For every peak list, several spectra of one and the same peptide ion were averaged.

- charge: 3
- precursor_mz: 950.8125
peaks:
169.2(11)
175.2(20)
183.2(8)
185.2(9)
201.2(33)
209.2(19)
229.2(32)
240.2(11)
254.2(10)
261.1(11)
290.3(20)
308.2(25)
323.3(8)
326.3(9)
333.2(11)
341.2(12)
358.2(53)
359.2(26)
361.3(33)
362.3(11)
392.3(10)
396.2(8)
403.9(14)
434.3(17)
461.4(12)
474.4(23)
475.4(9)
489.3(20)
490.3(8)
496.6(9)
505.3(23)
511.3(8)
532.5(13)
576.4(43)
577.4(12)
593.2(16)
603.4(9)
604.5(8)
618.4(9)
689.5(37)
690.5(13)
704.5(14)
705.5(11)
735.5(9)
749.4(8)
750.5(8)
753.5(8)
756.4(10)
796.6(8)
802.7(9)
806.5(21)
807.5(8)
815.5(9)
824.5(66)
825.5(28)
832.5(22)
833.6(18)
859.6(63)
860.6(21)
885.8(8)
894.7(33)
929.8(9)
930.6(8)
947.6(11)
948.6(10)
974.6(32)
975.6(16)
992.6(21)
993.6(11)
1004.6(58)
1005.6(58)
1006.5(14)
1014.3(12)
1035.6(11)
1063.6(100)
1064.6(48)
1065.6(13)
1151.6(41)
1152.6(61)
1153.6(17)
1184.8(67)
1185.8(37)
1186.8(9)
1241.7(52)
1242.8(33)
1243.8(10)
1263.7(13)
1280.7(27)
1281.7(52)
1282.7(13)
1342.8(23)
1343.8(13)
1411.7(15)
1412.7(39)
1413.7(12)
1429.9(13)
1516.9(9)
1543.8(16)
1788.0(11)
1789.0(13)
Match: HAVPSSSSAPAAPSSSSTGPLDGLIAATSAR [99%]
PTMs: none
Chemical formula: C119H196N36O45
Monoisotopic mass: 2849.4155 Da
Cleavages seen: 20 of 30
Assignments: 175.2 = y1, 209.2 = b2, 229.2 = y2-NH3, 290.3 = b3-H2O or b6++, 308.2 = b3, 333.2 = y3, 434.3 = y4, 461.4 = b10++, 474.4 = b5-H2O, 475.4 = b5-H2O isotope, 505.3 = y5, 532.5 = b12++, 576.4 = y6, 577.4 = y6 isotope, 593.2 = y12++, 689.5 = y7, 690.5 = y7 isotope, 753.5 = b8, 802.7 = y8 or y17++, 806.5 = b9-H2O, 807.5 = b9-H2O isotope, 824.5 = b9, 825.5 = b9 isotope, 859.6 = y9, 860.6 = y9 isotope, 885.8 = y19-H2O++, 894.7 = y19++, 974.6 = y10, 975.6 = y10 isotope, 992.6 = b11, 993.6 = b11 isotope, 1014.3 = y22++, 1035.6 = a12, 1063.6 = b12, 1064.6 = b12 isotope, 1184.8 = y12, 1185.8 = y12 isotope, 1241.7 = y13, 1242.8 = y13 isotope, 1342.8 = y14, 1343.8 = y14 isotope, 1429.9 = y15, 1516.9 = y16, 1788.0 = y19, 1789.0 = y19 isotope

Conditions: The sample under study is from Zea mays. Ions fragmented via HCD. The fragment scans are low resolution (about ±0.5 m/z).